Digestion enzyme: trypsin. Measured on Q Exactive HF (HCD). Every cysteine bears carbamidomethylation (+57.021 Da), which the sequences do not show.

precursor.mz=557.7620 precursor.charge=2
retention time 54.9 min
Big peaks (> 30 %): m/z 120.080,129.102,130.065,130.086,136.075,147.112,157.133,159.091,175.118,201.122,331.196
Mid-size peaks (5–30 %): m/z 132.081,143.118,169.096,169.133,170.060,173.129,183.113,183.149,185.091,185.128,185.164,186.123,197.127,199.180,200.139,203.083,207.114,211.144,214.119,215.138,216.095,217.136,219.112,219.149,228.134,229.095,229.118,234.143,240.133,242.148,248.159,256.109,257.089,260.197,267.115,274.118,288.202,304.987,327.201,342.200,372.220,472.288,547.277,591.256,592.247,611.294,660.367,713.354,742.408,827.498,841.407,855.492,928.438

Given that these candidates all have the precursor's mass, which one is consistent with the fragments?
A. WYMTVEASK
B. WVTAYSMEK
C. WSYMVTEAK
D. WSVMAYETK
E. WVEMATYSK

The answer is D, WSVMAYETK. b and y ions with a match: 3 for A, 2 for B, 4 for C, 6 for D and 3 for E.

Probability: 0.98
Ion assignments: y1 (147.112) | y2 (248.159) | y5 (611.294) | y7 (841.407) | y8 (928.438) | b2 (274.118) | y1-H2O (129.102) | y1-NH3 (130.086) | b2-H2O (256.109) | Y immonium (136.075) | W immonium (159.091)